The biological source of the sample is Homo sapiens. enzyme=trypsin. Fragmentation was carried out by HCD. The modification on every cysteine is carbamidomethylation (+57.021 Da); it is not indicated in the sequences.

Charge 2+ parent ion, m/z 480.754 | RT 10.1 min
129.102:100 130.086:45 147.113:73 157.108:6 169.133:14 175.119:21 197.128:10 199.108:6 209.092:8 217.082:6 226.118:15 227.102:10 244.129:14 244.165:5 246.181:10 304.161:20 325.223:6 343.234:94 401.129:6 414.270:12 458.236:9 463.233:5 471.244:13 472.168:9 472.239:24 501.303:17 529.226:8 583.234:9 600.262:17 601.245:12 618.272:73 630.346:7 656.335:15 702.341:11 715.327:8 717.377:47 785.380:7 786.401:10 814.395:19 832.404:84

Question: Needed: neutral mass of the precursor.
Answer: 959.493 Da, i.e. (m/z − 1.00728) × 2.

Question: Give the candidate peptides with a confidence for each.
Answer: KDSESAPVK (confidence 99%)

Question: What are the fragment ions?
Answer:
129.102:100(y1-H2O) 130.086:45(y1-NH3) 147.113:73(y1) 157.108:6(?) 169.133:14(internal PV-CO) 175.119:21(?) 197.128:10(internal PV) 199.108:6(?) 209.092:8(?) 217.082:6(internal SE) 226.118:15(b2-H2O) 227.102:10(b2-NH3) 244.129:14(b2) 244.165:5(?) 246.181:10(y2) 304.161:20(?) 325.223:6(y3-H2O) 343.234:94(y3) 401.129:6(?) 414.270:12(y4) 458.236:9(?) 463.233:5(?) 471.244:13(?) 472.168:9(?) 472.239:24(parent-NH3(2+)) 501.303:17(y5) 529.226:8(b5-H2O) 583.234:9(?) 600.262:17(b6-H2O) 601.245:12(b6-NH3) 618.272:73(b6) 630.346:7(y6) 656.335:15(?) 702.341:11(?) 715.327:8(b7) 717.377:47(y7) 785.380:7(?) 786.401:10(a8) 814.395:19(b8) 832.404:84(y8)

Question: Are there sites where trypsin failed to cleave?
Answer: The missed-cleavage count is 1, with no cut after K1.

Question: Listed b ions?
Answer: b2, b6, b7 and b8.

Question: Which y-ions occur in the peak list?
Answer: y1, y2, y3, y4, y5, y6, y7 and y8.